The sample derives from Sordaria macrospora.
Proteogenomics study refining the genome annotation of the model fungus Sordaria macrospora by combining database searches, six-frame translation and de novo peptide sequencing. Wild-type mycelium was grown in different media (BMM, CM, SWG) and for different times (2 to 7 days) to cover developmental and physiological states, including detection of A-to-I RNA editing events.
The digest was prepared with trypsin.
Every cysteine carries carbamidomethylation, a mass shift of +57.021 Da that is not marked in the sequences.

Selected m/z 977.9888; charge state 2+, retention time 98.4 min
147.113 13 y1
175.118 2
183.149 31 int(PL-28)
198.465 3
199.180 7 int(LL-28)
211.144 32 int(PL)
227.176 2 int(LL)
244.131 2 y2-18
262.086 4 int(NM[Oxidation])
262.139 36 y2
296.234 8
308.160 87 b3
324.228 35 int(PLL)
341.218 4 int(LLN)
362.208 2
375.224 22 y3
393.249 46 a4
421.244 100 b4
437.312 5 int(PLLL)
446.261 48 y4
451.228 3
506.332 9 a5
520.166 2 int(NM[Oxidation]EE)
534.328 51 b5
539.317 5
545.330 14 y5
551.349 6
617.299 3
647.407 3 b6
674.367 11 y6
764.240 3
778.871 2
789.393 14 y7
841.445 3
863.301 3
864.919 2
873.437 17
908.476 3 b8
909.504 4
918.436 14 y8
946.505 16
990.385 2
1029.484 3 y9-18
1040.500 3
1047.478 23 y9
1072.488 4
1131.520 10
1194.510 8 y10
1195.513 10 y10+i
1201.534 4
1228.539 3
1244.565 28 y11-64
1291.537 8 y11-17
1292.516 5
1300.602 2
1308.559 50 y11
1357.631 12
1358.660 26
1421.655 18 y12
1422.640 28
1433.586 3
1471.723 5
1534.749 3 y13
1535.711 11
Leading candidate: [Gln->pyro-Glu]-QVPLLLNM[Oxidation]EEDEVALDK
Estimated probability: 0.99
PTMs: cyclisation to pyroglutamate on the N-terminus and oxidation on M8
Molecular formula: C85H139N19O31S
Calculated monoisotopic mass: 1953.9605 Da
Precursor error: +1.3 ppm
Intensity explained: 79%
Bonds covered: 14 of 16
Taxon: Sordaria macrospora
Measured neutral mass: 1953.963 Da